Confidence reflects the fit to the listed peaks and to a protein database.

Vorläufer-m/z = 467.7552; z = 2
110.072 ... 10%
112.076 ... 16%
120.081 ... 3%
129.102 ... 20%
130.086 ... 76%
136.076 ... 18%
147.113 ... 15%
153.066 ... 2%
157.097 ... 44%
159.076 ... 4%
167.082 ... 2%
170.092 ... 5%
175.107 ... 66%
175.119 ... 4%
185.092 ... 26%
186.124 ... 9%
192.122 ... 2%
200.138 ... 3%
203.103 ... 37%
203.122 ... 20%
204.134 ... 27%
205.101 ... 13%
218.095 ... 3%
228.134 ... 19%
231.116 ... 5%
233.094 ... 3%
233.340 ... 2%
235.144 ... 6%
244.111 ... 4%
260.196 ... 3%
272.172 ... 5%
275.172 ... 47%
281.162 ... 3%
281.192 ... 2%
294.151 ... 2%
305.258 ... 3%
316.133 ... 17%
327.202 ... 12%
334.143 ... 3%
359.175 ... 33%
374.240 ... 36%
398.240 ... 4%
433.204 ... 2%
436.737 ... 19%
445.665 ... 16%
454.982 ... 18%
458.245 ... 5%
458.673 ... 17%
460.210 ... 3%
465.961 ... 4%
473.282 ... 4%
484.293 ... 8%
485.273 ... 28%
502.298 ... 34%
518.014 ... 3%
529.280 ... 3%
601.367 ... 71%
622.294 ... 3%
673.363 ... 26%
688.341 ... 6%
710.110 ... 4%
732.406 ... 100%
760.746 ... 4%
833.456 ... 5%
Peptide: TTMVQVAGK
Confidence: 99%
Theoretical neutral mass: 933.4954 Da | Intensity explained: 72% | Bond coverage: 8 of 8 | Protein: Glucokinase regulatory protein (GCKR, Q14397) | Neutral mass: 933.496 Da | Order not shown by the fragments: none
Peaks accounted for: y1-H2O 129.102, y1-NH3 130.086, y1 147.113, a2 175.107, b2-H2O 185.092, y2-H2O 186.124, int. VQ-CO 200.138, b2 203.103, int. MV-CO 203.122, y2 204.134, int. TM-CO 205.101, int. VQ 228.134, int. MV 231.116, int. TM 233.094, y3 275.172, b3-H2O 316.133, int. VQV 327.202, b3 334.143, int. MVQ 359.175, y4 374.240, int. VQVA 398.240, int. MVQV 458.245, y5-NH3 485.273, y5 502.298, y6 601.367, y7 732.406, y8 833.456

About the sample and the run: Species of origin: Homo sapiens. Peptide fragmentation: HCD.